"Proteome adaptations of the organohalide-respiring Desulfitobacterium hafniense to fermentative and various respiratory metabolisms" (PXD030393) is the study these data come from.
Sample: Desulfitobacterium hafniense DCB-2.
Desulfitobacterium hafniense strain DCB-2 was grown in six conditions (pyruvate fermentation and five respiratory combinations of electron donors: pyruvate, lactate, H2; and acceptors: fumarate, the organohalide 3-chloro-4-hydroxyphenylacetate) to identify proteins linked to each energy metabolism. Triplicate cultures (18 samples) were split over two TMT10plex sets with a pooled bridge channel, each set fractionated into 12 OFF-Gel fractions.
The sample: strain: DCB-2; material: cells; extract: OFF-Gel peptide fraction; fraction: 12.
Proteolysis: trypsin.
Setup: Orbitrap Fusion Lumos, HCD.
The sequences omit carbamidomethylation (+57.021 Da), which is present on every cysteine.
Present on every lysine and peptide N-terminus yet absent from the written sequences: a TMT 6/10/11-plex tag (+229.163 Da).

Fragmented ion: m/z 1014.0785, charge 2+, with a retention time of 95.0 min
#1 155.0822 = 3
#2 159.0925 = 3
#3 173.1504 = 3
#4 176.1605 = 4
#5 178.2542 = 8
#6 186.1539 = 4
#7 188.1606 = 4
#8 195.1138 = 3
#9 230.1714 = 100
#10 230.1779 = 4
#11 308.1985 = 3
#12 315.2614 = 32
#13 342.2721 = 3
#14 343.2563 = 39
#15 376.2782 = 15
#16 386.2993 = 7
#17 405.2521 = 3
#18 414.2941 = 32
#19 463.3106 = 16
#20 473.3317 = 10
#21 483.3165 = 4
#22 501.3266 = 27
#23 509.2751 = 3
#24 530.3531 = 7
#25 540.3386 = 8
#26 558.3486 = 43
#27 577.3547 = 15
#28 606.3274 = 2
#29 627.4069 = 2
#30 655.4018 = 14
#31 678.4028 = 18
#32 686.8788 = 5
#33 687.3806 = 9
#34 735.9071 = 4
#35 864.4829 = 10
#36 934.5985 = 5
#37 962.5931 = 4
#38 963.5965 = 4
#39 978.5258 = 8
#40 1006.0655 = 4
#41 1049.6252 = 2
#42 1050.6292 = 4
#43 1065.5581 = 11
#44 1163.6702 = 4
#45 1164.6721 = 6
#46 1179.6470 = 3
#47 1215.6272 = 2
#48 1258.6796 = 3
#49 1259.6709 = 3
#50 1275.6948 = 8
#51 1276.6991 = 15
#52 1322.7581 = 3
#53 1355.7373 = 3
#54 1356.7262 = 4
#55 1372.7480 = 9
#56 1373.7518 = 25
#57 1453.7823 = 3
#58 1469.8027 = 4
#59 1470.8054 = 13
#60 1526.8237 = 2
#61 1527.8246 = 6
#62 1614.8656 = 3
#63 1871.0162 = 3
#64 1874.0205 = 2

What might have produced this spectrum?
1. IASGPPPLSNWTNSK (0.99)

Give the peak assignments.
155.08 int. GP | 159.09 immonium W | 195.11 int. PP | 230.17 whole tag | 308.20 int. PPL | 315.26 a1 | 343.26 b1 | 376.28 y1 | 386.30 a2 | 405.25 int. PPPL | 414.29 b2 | 463.31 y2 | 473.33 a3 | 483.32 b3-H2O | 501.33 b3 | 509.28 int. PPLSN | 530.35 a4 | 540.34 b4-H2O | 558.35 b4 | 577.35 y3 | 606.33 int. PPPLSN | 627.41 a5 | 655.40 b5 | 678.40 y4 | 686.88 y10++ | 864.48 y5 | 934.60 a8 | 962.59 b8 | 963.60 b8 iso1 | 978.53 y6 | 1049.63 b9 | 1065.56 y7 | 1163.67 b10 | 1258.68 y9-NH3 | 1275.69 y9 | 1372.75 y10 | 1469.80 y11 | 1526.82 y12

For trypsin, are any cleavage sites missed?
None.